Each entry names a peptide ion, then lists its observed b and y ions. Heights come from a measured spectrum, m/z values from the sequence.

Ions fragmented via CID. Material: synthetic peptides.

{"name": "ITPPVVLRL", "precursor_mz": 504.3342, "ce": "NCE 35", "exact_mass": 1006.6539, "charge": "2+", "mz": [215.139, 397.268, 438.787, 793.529], "relInt": [20, 999, 10, 60], "annotation": ["b(2)", "y(7)²⁺", "b(8)²⁺", "y(7)"]}

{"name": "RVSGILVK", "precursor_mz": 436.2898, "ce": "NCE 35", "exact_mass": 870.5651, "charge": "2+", "mz": [147.113, 246.181, 256.177, 313.703, 343.209, 359.265, 363.237, 400.230, 513.314, 529.371, 616.403, 626.398, 715.471, 725.467], "relInt": [250, 190, 10, 40, 20, 60, 10, 20, 340, 80, 20, 999, 30, 909], "annotation": ["y(1)", "y(2)", "b(2)", "b(6)²⁺", "b(3)", "y(3)", "b(7)²⁺", "b(4)", "b(5)", "y(5)", "y(6)", "b(6)", "y(7)", "b(7)"]}

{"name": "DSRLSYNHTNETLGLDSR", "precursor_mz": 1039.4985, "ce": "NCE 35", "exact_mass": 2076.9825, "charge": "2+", "mz": [660.367, 761.415, 836.390, 851.413, 890.458, 908.927, 938.469, 952.443, 973.449, 981.985, 1004.501, 1105.548, 1242.607, 1317.582, 1701.819, 1719.830, 1816.846], "relInt": [10, 50, 20, 10, 10, 20, 20, 10, 150, 999, 30, 20, 30, 40, 70, 20, 250], "annotation": ["y(6)", "y(7)", "b(7)", "b(15)²⁺", "y(8)", "b(16)²⁺", "y(16)²⁺", "b(17)²⁺", "b(8)", "y(17)²⁺", "y(9)", "y(10)", "y(11)", "b(11)", "b(15)", "y(15)", "b(16)"]}

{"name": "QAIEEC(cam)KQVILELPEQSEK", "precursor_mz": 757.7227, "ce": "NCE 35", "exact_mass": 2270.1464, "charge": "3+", "mz": [313.187, 359.174, 363.187, 415.716, 442.230, 491.246, 494.232, 536.780, 543.766, 571.272, 593.322, 600.308, 620.289, 642.856, 656.850, 717.341, 721.371, 731.303, 777.913, 826.440, 830.425, 850.948, 859.398, 915.469, 954.990, 959.468, 979.991, 987.456, 998.506, 1036.533, 1063.028, 1072.051, 1072.552, 1086.525, 1185.636, 1199.609], "relInt": [30, 20, 20, 10, 30, 10, 10, 30, 110, 30, 30, 90, 20, 50, 180, 999, 509, 40, 330, 10, 270, 20, 20, 30, 20, 300, 60, 10, 10, 80, 30, 20, 210, 40, 60, 40], "annotation": ["b(3)", "y(6)²⁺", "y(3)", "y(7)²⁺", "b(4)", "y(4)", "b(8)²⁺", "y(9)²⁺", "b(9)²⁺", "b(5)", "y(10)²⁺", "b(10)²⁺", "y(5)", "y(11)²⁺", "b(11)²⁺", "y(6)", "b(12)²⁺", "b(6)", "b(13)²⁺", "b(14)²⁺", "y(7)", "y(14)²⁺", "b(7)", "y(15)²⁺", "b(16)²⁺", "y(8)", "y(16)²⁺", "b(8)", "b(17)²⁺", "y(17)²⁺", "b(18)²⁺", "y(18)²⁺", "y(9)", "b(9)", "y(10)", "b(10)"]}

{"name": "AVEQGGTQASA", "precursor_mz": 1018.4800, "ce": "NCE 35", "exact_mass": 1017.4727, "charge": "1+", "mz": [428.214, 477.230, 485.235, 534.252, 542.257, 591.273, 643.305, 719.332, 771.363, 842.400, 848.374, 929.432, 947.443], "relInt": [20, 10, 20, 20, 20, 170, 110, 210, 470, 999, 200, 529, 10], "annotation": ["b(4)", "y(5)", "b(5)", "y(6)", "b(6)", "y(7)", "b(7)", "y(8)", "b(8)", "b(9)", "y(9)", "b(10)", "y(10)"]}

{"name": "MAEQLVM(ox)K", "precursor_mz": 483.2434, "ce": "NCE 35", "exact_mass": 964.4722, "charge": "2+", "mz": [147.113, 203.085, 294.148, 317.683, 332.127, 382.205, 393.217, 417.723, 460.186, 506.301, 573.270, 634.359, 672.339, 763.402, 819.374, 834.439], "relInt": [80, 350, 310, 10, 220, 140, 380, 110, 160, 300, 160, 440, 160, 999, 220, 460], "annotation": ["y(1)", "b(2)", "y(2)", "y(5)²⁺", "b(3)", "y(6)²⁺", "y(3)", "y(7)²⁺", "b(4)", "y(4)", "b(5)", "y(5)", "b(6)", "y(6)", "b(7)", "y(7)"]}

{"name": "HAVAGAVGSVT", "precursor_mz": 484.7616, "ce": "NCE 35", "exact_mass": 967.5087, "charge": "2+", "mz": [219.134, 363.187, 375.698, 379.209, 425.233, 436.230, 462.256, 507.267, 606.336, 663.357, 750.389, 849.458], "relInt": [38, 58, 38, 19, 999, 38, 115, 58, 115, 38, 115, 115], "annotation": ["y(2)", "y(4)", "b(9)²⁺", "b(4)", "b(10)²⁺", "b(5)", "y(5)", "b(6)", "b(7)", "b(8)", "b(9)", "b(10)"]}

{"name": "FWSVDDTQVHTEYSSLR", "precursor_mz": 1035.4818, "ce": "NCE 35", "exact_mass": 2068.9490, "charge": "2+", "mz": [334.155, 375.235, 421.187, 462.267, 546.278, 610.307, 625.330, 635.282, 660.831, 718.344, 750.309, 754.373, 775.858, 825.392, 851.357, 855.421, 868.908, 948.426, 961.948, 979.416, 992.480, 1078.484, 1091.548, 1215.543, 1219.607, 1316.591, 1320.654, 1435.681, 1445.633, 1550.708, 1608.697, 1649.777, 1695.729, 1736.809, 1782.761, 1895.845], "relInt": [40, 20, 40, 60, 10, 10, 210, 40, 60, 80, 60, 220, 100, 90, 50, 430, 460, 20, 120, 40, 999, 80, 420, 250, 180, 150, 430, 290, 140, 290, 100, 50, 30, 120, 10, 70], "annotation": ["b(2)", "y(3)", "b(3)", "y(4)", "y(9)²⁺", "y(10)²⁺", "y(5)", "b(5)", "y(11)²⁺", "y(12)²⁺", "b(6)", "y(6)", "y(13)²⁺", "y(14)²⁺", "b(7)", "y(7)", "y(15)²⁺", "b(16)²⁺", "y(16)²⁺", "b(8)", "y(8)", "b(9)", "y(9)", "b(10)", "y(10)", "b(11)", "y(11)", "y(12)", "b(12)", "y(13)", "b(13)", "y(14)", "b(14)", "y(15)", "b(15)", "b(16)"]}

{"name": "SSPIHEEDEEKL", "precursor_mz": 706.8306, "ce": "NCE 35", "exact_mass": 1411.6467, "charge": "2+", "mz": [260.197, 272.124, 385.208, 389.239, 512.715, 514.730, 518.282, 522.267, 577.236, 619.799, 633.309, 641.283, 651.310, 663.315, 762.352, 780.352, 891.394, 895.379, 1024.422, 1028.453, 1141.537, 1153.464, 1238.590, 1281.559], "relInt": [50, 10, 10, 60, 10, 140, 90, 80, 10, 999, 80, 140, 60, 40, 70, 50, 150, 130, 170, 220, 20, 370, 30, 10], "annotation": ["y(2)", "b(3)", "b(4)", "y(3)", "b(9)²⁺", "y(8)²⁺", "y(4)", "b(5)", "b(10)²⁺", "y(10)²⁺", "y(5)", "b(11)²⁺", "b(6)", "y(11)²⁺", "y(6)", "b(7)", "y(7)", "b(8)", "b(9)", "y(8)", "y(9)", "b(10)", "y(10)", "b(11)"]}

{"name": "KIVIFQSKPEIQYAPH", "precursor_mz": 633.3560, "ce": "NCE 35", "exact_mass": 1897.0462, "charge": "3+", "mz": [242.186, 244.119, 253.130, 324.167, 341.255, 454.339, 472.800, 477.738, 487.230, 541.785, 585.848, 601.407, 615.289, 649.330, 706.419, 722.865, 728.373, 729.466, 779.407, 787.951, 816.498, 823.469, 828.941, 857.415, 871.996, 885.483, 944.593, 954.468, 1082.563, 1169.595, 1170.688], "relInt": [20, 20, 140, 50, 40, 90, 30, 210, 60, 70, 100, 90, 240, 30, 50, 220, 70, 110, 400, 80, 90, 220, 999, 30, 290, 699, 80, 280, 10, 20, 20], "annotation": ["b(2)", "y(4)²⁺", "y(2)", "y(3)", "b(3)", "b(4)", "b(8)²⁺", "y(8)²⁺", "y(4)", "y(9)²⁺", "b(10)²⁺", "b(5)", "y(5)", "y(11)²⁺", "b(12)²⁺", "y(12)²⁺", "y(6)", "b(6)", "y(13)²⁺", "b(13)²⁺", "b(7)", "b(14)²⁺", "y(14)²⁺", "y(7)", "b(15)²⁺", "y(15)²⁺", "b(8)", "y(8)", "y(9)", "y(10)", "b(10)"]}

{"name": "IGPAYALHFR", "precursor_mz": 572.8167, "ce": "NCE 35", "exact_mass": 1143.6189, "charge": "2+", "mz": [175.119, 322.187, 339.203, 403.719, 439.238, 459.246, 487.764, 502.266, 516.275, 643.367, 686.387, 806.431, 823.446, 877.468, 970.515, 974.521, 1031.542], "relInt": [20, 60, 20, 20, 10, 130, 999, 50, 450, 180, 30, 160, 60, 30, 30, 20, 20], "annotation": ["y(1)", "y(2)", "b(4)", "y(6)²⁺", "y(7)²⁺", "y(3)", "y(8)²⁺", "b(5)", "y(9)²⁺", "y(5)", "b(7)", "y(6)", "b(8)", "y(7)", "b(9)", "y(8)", "y(9)"]}

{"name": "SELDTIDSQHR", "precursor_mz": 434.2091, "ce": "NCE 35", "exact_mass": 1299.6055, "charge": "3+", "mz": [217.082, 264.138, 312.178, 321.651, 330.166, 486.231, 527.268, 542.773, 607.294, 642.295], "relInt": [140, 10, 30, 10, 20, 170, 10, 999, 30, 30], "annotation": ["b(2)", "y(4)²⁺", "y(2)", "y(5)²⁺", "b(3)", "y(8)²⁺", "y(4)", "y(9)²⁺", "y(10)²⁺", "y(5)"]}

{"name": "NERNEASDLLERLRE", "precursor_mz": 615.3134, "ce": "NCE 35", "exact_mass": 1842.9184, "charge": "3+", "mz": [244.093, 287.177, 304.162, 400.194, 401.178, 408.240, 417.246, 458.691, 464.782, 514.237, 515.233, 522.296, 565.812, 571.775, 601.330, 643.279, 665.852, 714.317, 722.873, 770.889, 801.349, 916.375, 1029.460, 1271.586], "relInt": [10, 120, 10, 200, 70, 10, 40, 30, 999, 30, 30, 20, 30, 20, 140, 90, 30, 130, 190, 60, 20, 529, 50, 40], "annotation": ["b(2)", "y(4)²⁺", "y(2)", "b(3)", "b(7)²⁺", "y(6)²⁺", "y(3)", "b(8)²⁺", "y(7)²⁺", "b(4)", "b(9)²⁺", "y(8)²⁺", "y(9)²⁺", "b(10)²⁺", "y(10)²⁺", "b(5)", "y(11)²⁺", "b(6)", "y(12)²⁺", "b(13)²⁺", "b(7)", "b(8)", "b(9)", "b(11)"]}